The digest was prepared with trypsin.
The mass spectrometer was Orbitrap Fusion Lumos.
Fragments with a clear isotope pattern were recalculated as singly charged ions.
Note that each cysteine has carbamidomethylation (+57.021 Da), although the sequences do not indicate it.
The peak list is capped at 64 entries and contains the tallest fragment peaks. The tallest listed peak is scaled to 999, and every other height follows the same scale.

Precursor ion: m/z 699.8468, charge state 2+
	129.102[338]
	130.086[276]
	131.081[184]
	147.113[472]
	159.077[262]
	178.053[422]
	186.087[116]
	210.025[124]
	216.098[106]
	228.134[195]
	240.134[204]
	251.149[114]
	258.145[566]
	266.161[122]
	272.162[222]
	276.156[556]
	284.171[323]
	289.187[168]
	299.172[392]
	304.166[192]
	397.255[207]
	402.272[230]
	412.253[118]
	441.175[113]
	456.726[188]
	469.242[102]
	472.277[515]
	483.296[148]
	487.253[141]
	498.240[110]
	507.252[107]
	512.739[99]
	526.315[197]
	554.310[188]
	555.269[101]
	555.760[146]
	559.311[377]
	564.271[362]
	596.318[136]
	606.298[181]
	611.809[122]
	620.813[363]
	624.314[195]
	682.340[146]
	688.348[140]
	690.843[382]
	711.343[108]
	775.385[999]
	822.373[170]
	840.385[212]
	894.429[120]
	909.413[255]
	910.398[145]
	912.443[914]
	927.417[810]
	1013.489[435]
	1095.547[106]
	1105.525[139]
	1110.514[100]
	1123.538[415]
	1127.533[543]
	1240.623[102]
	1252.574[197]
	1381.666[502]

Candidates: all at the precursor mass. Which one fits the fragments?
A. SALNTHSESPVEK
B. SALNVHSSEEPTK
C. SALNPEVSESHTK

Final answer: A, SALNTHSESPVEK.

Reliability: confident, 99%
Marked peaks:
  129.102 y1-H2O
  130.086 y1-NH3
  131.081 a2
  147.113 y1
  159.077 b2
  216.098 int(NT)
  228.134 int(LN)
  258.145 y2-H2O
  272.162 b3
  276.156 y2
  299.172 int(ALN)
  441.175 int(HSES)
  456.726 y8++
  469.242 b5-H2O
  472.277 y4
  487.253 b5
  498.240 y9-H2O++
  507.252 y9++
  512.739 b10++
  555.269 y10-H2O++
  555.760 y10-NH3++
  559.311 y5
  564.271 y10++
  596.318 a6
  606.298 b6-H2O
  611.809 y11-H2O++
  620.813 y11++
  624.314 b6
  688.348 y6
  690.843 precursor-H2O++
  711.343 b7
  775.385 y7
  822.373 b8-H2O
  840.385 b8
  894.429 y8-H2O
  909.413 b9-H2O
  910.398 b9-NH3
  912.443 y8
  927.417 b9
  1013.489 y9
  1095.547 a11
  1105.525 b11-H2O
  1110.514 y10-NH3
  1123.538 b11
  1127.533 y10
  1240.623 y11
  1252.574 b12